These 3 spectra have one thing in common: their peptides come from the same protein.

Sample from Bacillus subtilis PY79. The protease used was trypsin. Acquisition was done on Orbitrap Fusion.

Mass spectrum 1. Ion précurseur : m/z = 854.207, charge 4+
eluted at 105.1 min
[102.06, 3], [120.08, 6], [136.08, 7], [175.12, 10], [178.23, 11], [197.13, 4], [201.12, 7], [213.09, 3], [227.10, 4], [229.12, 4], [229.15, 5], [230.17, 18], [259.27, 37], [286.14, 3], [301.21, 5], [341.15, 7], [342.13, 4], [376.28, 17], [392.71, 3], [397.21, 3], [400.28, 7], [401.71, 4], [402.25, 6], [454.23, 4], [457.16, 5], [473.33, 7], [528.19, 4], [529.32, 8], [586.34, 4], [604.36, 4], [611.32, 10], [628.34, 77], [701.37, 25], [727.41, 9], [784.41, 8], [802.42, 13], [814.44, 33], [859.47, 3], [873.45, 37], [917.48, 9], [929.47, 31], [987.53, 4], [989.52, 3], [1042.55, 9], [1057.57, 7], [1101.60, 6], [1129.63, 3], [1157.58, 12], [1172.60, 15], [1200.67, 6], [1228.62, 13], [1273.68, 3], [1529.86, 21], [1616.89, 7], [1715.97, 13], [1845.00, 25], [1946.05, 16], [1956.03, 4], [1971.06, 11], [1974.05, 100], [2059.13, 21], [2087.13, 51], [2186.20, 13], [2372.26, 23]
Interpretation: [TMT6plex]-AVEGN[Deamidated]TALAN[Deamidated]K[TMT6plex]SVEELVADLDSVPENIR (99%)
Interpreted peaks:
[102.06, 3] imm E, [120.08, 6] ?, [136.08, 7] ?, [175.12, 10] y1, [178.23, 11] ?, [197.13, 4] VP internal, [201.12, 7] VE-CO internal, [213.09, 3] ?, [227.10, 4] PE internal, [229.12, 4] VE internal, [229.15, 5] ?, [230.17, 18] intact tag, [259.27, 37] ?, [286.14, 3] VEG internal, [301.21, 5] b1, [341.15, 7] PEN internal, [342.13, 4] ?, [376.28, 17] ?, [392.71, 3] ?, [397.21, 3] ?, [400.28, 7] b2, [401.71, 4] ?, [402.25, 6] y3, [454.23, 4] PENI internal, [457.16, 5] ?, [473.33, 7] ?, [528.19, 4] ?, [529.32, 8] b3, [586.34, 4] b4, [604.36, 4] ?, [611.32, 10] y5-NH3, [628.34, 77] y5, [701.37, 25] b5, [727.41, 9] y6, [784.41, 8] b6-H2O, [802.42, 13] b6, [814.44, 33] y7, [859.47, 3] ?, [873.45, 37] b7, [917.48, 9] ?, [929.47, 31] y8, [987.53, 4] b15++, [989.52, 3] ?, [1042.55, 9] y9, [1057.57, 7] b9, [1101.60, 6] ?, [1129.63, 3] ?, [1157.58, 12] y10, [1172.60, 15] b10, [1200.67, 6] ?, [1228.62, 13] y11, [1273.68, 3] ?, [1529.86, 21] b11, [1616.89, 7] b12, [1715.97, 13] b13, [1845.00, 25] b14, [1946.05, 16] a15, [1956.03, 4] b15-H2O, [1971.06, 11] ?, [1974.05, 100] b15, [2059.13, 21] a16, [2087.13, 51] b16, [2186.20, 13] b17, [2372.26, 23] b19

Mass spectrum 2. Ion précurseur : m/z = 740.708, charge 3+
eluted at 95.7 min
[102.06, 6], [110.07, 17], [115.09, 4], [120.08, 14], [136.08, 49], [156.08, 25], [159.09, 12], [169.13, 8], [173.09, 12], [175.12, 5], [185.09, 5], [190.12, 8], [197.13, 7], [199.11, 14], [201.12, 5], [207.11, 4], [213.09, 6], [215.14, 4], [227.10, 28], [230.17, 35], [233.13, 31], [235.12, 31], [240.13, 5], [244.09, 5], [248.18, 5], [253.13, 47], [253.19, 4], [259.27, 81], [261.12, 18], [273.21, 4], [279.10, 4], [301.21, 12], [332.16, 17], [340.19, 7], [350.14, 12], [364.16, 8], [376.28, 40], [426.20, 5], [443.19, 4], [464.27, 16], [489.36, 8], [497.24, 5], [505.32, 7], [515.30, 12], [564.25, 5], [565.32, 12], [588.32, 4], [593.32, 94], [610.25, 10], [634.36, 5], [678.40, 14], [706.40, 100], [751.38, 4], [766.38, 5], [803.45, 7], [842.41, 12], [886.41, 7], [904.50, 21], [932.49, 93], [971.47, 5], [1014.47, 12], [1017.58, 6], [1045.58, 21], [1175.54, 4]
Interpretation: [TMT6plex]-AYELPELPYAYDALEPH (99%)
Interpreted peaks:
[102.06, 6] imm E, [110.07, 17] imm H, [115.09, 4] ?, [120.08, 14] ?, [136.08, 49] imm Y, [156.08, 25] y1, [159.09, 12] ?, [169.13, 8] ?, [173.09, 12] ?, [175.12, 5] ?, [185.09, 5] ?, [190.12, 8] ?, [197.13, 7] ?, [199.11, 14] PE-CO internal, [201.12, 5] ?, [207.11, 4] ?, [213.09, 6] ?, [215.14, 4] ?, [227.10, 28] PE internal, [230.17, 35] intact tag, [233.13, 31] PY-CO internal, [235.12, 31] y2-H2O, [240.13, 5] ?, [244.09, 5] ?, [248.18, 5] ?, [253.13, 47] y2, [253.19, 4] ?, [259.27, 81] ?, [261.12, 18] PY internal, [273.21, 4] a1, [279.10, 4] YD internal, [301.21, 12] b1, [332.16, 17] y6-H2O++, [340.19, 7] ELP internal, [350.14, 12] AYD internal, [364.16, 8] y3-H2O, [376.28, 40] ?, [426.20, 5] ?, [443.19, 4] ?, [464.27, 16] b2, [489.36, 8] ?, [497.24, 5] ?, [505.32, 7] ?, [515.30, 12] ?, [564.25, 5] ?, [565.32, 12] a3, [588.32, 4] ?, [593.32, 94] b3, [610.25, 10] PYAYD internal, [634.36, 5] ?, [678.40, 14] a4, [706.40, 100] b4, [751.38, 4] ?, [766.38, 5] ?, [803.45, 7] b5, [842.41, 12] ?, [886.41, 7] ?, [904.50, 21] a6, [932.49, 93] b6, [971.47, 5] ?, [1014.47, 12] ?, [1017.58, 6] a7, [1045.58, 21] b7, [1175.54, 4] y10

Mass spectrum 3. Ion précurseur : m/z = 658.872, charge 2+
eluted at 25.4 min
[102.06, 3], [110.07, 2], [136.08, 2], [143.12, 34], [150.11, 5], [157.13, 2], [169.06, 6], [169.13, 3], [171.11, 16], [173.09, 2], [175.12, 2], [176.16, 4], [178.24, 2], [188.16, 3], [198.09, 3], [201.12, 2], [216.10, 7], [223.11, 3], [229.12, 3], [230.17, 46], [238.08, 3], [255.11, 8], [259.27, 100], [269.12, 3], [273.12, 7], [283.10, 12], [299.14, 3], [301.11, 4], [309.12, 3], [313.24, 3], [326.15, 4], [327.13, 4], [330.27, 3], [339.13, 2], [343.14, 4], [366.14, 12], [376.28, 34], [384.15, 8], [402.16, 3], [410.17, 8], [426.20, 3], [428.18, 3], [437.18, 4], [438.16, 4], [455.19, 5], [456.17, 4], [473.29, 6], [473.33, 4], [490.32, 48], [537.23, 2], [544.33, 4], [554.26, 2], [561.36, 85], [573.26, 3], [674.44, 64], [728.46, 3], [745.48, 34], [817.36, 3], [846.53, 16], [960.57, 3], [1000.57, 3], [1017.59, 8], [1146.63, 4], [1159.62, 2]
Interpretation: AVEGNTALANK[TMT6plex] (99%)
Interpreted peaks:
[102.06, 3] imm E, [110.07, 2] ?, [136.08, 2] ?, [143.12, 34] a2, [150.11, 5] ?, [157.13, 2] ?, [169.06, 6] ?, [169.13, 3] ?, [171.11, 16] b2, [173.09, 2] TA internal, [175.12, 2] ?, [176.16, 4] ?, [178.24, 2] ?, [188.16, 3] ?, [198.09, 3] NT-H2O internal, [201.12, 2] VE-CO internal, [216.10, 7] NT internal, [223.11, 3] ?, [229.12, 3] VE internal, [230.17, 46] intact tag, [238.08, 3] ?, [255.11, 8] GNT-H2O internal, [259.27, 100] ?, [269.12, 3] ?, [273.12, 7] GNT internal, [283.10, 12] EGN-H2O internal, [299.14, 3] ?, [301.11, 4] EGN internal, [309.12, 3] ?, [313.24, 3] ?, [326.15, 4] ?, [327.13, 4] ?, [330.27, 3] ?, [339.13, 2] ?, [343.14, 4] ?, [366.14, 12] ?, [376.28, 34] y1, [384.15, 8] ?, [402.16, 3] EGNT internal, [410.17, 8] ?, [426.20, 3] ?, [428.18, 3] ?, [437.18, 4] ?, [438.16, 4] ?, [455.19, 5] ?, [456.17, 4] ?, [473.29, 6] y2-NH3, [473.33, 4] ?, [490.32, 48] y2, [537.23, 2] ?, [544.33, 4] y3-NH3, [554.26, 2] b6-H2O, [561.36, 85] y3, [573.26, 3] ?, [674.44, 64] y4, [728.46, 3] y5-NH3, [745.48, 34] y5, [817.36, 3] ?, [846.53, 16] y6, [960.57, 3] y7, [1000.57, 3] y8-NH3, [1017.59, 8] y8, [1146.63, 4] y9, [1159.62, 2] ?

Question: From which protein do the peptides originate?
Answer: Superoxide dismutase [Mn] (sodA, P54375).

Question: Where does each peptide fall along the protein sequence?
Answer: AYELPELPYAYDALEPH (2-18), AVEGNTALANK (42-52), AVEGNTALANKSVEELVADLDSVPENIR (42-69).

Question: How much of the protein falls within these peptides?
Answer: 45 out of 202 residues (22%).